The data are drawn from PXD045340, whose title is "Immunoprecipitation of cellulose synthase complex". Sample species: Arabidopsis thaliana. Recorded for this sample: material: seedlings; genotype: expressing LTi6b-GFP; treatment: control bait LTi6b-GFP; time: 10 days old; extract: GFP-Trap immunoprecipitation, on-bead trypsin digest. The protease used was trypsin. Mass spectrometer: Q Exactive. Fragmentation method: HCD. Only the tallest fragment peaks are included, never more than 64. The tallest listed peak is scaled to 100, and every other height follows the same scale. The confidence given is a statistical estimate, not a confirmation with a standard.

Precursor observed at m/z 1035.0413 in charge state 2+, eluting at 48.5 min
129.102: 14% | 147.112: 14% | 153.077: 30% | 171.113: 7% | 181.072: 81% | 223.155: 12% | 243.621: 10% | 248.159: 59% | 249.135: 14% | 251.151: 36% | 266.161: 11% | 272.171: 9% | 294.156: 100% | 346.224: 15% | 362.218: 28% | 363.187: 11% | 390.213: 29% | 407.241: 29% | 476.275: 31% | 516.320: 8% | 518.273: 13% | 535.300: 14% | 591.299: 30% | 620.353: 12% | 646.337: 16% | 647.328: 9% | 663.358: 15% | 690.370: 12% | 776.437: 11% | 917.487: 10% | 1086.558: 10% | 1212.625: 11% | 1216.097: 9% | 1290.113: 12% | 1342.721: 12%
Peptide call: [Carbamyl]-HILQQLQTM[Oxidation]NIVDLDTK (0.90)
PTMs: carbamylation on the N-terminus and oxidation on M9
Calculated mass: 2068.0623 Da
Error: +2.8 ppm
Protein match: Small ribosomal subunit protein eS19x (RPS19C, Q9FNP8)
Position in protein: 103-119
Neutral mass: 2068.068 Da
Order taken from the database: Q7-M9, N10-I11
Fragment annotation:
129.10 y1-H2O
147.11 y1
153.08 a1
181.07 b1
248.16 y2
266.16 a2
294.16 b2
363.19 y3
407.24 b3
476.28 y4
518.27 b4-NH3
535.30 b4
591.30 y5
646.34 b5-NH3
647.33 y11++
663.36 b5
690.37 y6
776.44 b6
917.49 y8
1342.72 y12-CH4SO